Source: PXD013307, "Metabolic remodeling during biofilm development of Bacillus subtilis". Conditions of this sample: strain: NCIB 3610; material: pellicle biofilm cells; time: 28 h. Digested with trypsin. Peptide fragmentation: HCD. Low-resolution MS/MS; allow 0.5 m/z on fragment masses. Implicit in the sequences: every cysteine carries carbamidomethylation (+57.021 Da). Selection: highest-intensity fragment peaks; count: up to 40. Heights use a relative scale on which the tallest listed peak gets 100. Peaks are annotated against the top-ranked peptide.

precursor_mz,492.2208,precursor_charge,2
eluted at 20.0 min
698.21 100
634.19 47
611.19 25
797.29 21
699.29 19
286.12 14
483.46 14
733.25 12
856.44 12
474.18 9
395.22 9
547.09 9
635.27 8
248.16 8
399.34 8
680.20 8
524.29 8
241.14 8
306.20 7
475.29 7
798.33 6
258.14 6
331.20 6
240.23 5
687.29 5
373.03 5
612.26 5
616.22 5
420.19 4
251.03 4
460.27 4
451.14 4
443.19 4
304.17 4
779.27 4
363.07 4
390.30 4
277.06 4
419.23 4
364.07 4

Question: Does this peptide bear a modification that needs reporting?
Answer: Yes - oxidation on M7.

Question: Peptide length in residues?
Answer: 9 residues long.

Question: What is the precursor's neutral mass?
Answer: The neutral mass is 982.427 Da, from (m/z − 1.00728) × 2.

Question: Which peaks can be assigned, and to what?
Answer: 248.16 is y2 +TK, 395.22 is y3 +M[Oxidation], 524.29 is y4 +E, 611.19 is y5 +S, 306.20 is y5^2, 698.21 is y6 +S, 797.29 is y7 +V, 399.34 is y7^2, 286.12 is b3 +DAV, 373.03 is b4 +S, 460.27 is b5 +S, 680.20 is y6-18, 779.27 is y7-18, 258.14 is a3, 483.46 is precursor-18^2, 612.26 is y5 iso1, 699.29 is y6 iso1, 798.33 is y7 iso1

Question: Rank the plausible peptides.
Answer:
1) DAVSSEM[Oxidation]TK 0.99